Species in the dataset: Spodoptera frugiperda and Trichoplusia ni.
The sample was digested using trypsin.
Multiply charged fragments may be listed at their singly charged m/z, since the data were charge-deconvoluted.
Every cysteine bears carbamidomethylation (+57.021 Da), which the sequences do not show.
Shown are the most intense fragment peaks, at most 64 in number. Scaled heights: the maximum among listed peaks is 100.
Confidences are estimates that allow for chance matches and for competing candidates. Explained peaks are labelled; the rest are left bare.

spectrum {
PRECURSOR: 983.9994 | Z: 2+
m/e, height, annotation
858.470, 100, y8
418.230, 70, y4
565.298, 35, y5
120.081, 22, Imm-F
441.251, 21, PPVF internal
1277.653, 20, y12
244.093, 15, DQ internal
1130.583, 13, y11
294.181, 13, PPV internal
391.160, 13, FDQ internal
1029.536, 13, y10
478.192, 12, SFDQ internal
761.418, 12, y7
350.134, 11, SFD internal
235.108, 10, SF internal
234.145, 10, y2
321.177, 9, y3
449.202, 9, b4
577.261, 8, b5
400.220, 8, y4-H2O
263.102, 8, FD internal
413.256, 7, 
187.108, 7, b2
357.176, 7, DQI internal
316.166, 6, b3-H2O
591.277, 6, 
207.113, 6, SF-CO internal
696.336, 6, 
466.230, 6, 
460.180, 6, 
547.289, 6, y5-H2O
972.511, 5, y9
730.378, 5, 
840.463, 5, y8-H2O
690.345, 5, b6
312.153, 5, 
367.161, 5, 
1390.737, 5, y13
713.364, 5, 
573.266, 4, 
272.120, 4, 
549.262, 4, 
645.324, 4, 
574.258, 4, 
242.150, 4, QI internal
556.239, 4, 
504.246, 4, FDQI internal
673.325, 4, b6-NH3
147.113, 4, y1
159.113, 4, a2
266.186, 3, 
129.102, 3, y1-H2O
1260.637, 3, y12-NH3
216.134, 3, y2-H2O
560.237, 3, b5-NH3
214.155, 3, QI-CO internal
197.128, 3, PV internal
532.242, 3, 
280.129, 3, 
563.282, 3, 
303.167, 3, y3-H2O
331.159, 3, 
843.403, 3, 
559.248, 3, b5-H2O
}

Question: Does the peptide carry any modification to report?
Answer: No reportable modification.

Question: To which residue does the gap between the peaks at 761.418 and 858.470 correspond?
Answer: The match is proline (P): gap 97.052, residue mass 97.053.

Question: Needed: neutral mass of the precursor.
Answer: Neutral mass = 2 × (m/z − 1.00728) = 1965.984 Da.

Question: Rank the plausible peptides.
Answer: VSFDQIFTGNPPVFPSSK 99%

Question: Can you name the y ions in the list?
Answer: y1, y2, y3, y4, y5, y7, y8, y9, y10, y11, y12 and y13.

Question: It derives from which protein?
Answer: Bromodomain adjacent to zinc finger domain protein 1A (SFRICE_001954, A0A2H1VPS5, Spodoptera frugiperda), residues 226 to 243 (not unique: other genes encoding it, 1).